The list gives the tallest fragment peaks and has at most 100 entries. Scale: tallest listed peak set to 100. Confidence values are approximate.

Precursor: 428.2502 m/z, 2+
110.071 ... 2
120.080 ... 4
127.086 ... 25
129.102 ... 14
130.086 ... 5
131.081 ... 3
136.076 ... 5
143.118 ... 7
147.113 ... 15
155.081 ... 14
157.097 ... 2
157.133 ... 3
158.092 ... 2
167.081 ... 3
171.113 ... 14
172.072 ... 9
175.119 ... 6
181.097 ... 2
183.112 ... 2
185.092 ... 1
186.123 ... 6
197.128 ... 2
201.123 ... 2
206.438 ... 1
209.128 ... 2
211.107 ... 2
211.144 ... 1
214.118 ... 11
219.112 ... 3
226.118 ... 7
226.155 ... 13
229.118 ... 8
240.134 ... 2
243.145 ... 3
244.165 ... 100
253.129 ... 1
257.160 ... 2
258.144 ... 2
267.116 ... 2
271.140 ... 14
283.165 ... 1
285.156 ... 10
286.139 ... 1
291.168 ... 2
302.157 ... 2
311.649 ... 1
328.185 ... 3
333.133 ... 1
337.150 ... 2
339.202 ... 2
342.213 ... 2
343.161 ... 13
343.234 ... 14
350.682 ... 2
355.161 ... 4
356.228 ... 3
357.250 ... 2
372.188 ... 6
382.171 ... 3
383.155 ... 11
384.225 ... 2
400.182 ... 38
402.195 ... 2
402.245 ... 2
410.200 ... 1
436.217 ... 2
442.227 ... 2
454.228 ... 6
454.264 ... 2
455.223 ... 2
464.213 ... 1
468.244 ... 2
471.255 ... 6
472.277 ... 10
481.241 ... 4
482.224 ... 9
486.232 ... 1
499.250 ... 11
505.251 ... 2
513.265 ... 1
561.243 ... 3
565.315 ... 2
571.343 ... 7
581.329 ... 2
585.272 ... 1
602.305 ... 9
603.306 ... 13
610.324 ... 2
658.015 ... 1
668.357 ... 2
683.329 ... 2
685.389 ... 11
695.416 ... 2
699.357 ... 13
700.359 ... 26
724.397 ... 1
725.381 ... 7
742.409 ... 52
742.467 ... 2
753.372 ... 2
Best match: IGNVEVPK 0.99
PTMs: none | Matched intensity: 54% | Cleavages seen: 7 of 7 | Neutral mass: 854.486 Da | Order taken from the database: none
Fragment matches:
| m/z | ion |
|---|---|
| 129.102 | y(1)-H2O |
| 130.086 | y(1)-NH3 |
| 143.118 | a(2) |
| 147.113 | y(1) |
| 171.113 | b(2) |
| 226.155 | y(2)-H2O |
| 244.165 | y(2) |
| 257.160 | a(3) |
| 271.140 | internal GNV |
| 285.156 | b(3) |
| 328.185 | internal VEV |
| 343.161 | internal NVE |
| 343.234 | y(3) |
| 356.228 | a(4) |
| 384.225 | b(4) |
| 400.182 | internal GNVE |
| 442.227 | internal NVEV |
| 454.264 | y(4)-H2O |
| 472.277 | y(4) |
| 513.265 | b(5) |
| 571.343 | y(5) |
| 668.357 | y(6)-NH3 |
| 685.389 | y(6) |
| 724.397 | y(7)-H2O |
| 725.381 | y(7)-NH3 |
| 742.409 | y(7) |

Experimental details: In terms of species, the sample is from Homo sapiens. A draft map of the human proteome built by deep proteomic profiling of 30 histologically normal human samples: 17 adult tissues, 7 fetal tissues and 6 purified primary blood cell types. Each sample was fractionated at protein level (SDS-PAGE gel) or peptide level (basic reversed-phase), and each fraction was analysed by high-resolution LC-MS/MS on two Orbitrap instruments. Conditions of this sample: clinical group: histologically normal; time: adult; material: testis; extract: basic reversed-phase peptide fractionation; method: basic reversed-phase fractionation, LTQ Orbitrap Elite; fraction: 01. Digested with trypsin. Frag. method: HCD.